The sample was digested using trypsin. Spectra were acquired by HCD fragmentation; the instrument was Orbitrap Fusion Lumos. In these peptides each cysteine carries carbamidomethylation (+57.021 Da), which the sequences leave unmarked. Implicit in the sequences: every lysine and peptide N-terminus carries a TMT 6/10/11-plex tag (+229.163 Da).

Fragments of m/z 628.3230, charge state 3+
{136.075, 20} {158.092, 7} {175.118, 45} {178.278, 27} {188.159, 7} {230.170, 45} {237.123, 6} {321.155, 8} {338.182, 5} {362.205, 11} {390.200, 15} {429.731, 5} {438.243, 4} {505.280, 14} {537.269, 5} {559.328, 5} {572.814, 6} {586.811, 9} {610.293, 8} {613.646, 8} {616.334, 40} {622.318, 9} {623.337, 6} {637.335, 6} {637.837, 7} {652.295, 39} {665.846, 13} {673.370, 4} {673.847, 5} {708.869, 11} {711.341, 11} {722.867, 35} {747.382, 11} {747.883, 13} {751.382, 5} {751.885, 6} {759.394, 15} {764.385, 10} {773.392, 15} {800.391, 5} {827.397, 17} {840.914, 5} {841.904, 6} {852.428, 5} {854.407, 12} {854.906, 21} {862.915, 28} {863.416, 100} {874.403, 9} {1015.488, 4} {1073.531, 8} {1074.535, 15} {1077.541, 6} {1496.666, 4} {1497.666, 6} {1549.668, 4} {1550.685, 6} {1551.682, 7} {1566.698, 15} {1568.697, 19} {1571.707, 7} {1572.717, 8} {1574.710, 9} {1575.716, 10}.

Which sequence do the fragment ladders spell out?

At charge 3+, a precursor m/z of 628.3230 gives a neutral mass of 1881.947 Da.

y-ion ladder, read starting at the C-terminus, from H2O plus a proton (19.018):
y1 175.118: +156.100 = R
y2 338.182: +163.064 = Y
y ion 610.293: +272.111 = an unresolved gap
y ion 711.341: +101.048 = T
y ion 874.403: +163.062 = Y
The last y ion falls 1008.55 short of MH+, which corresponds to an unresolved gap

b ions: N-terminus first, starting mass one proton (1.007):
b1 390.200: +389.193 = C(+57.02) with the terminal +229.16
b2 537.269: +147.069 = F
b3 652.295: +115.026 = D

b 652.295 plus y 874.403 differs from the neutral mass plus two protons by 357.26 = K(+229.16)

Putting the steps together: CFDKYT{272.111}YR. This is not a full sequence.

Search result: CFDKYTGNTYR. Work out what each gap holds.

GNT weighs 272.112, for the gap of 272.111.
The whole peptide comes to 1881.945 Da, against 1881.947 measured.

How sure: confident, 99%
Annotation: y1 at 175.118 | y2 at 338.182 | y5 at 610.293 | y6 at 711.341 | y7 at 874.403 | y8++ at 616.334 | y9++ at 673.847 | y10++ at 747.382 | b1 at 390.200 | b2 at 537.269 | b3 at 652.295 | b4++ at 505.280 | b5++ at 586.811 | b6++ at 637.335 | b7++ at 665.846 | b8++ at 722.867 | b9++ at 773.392 | y1-NH3 at 158.092 | y2-NH3 at 321.155 | b9-H2O++ at 764.385 | a1 at 362.205 | precursor-H2O+++ at 622.318 | immonium Y at 136.075 | intact tag at 230.170 | b6++ M+1 at 637.837 | y10++ M+1 at 747.883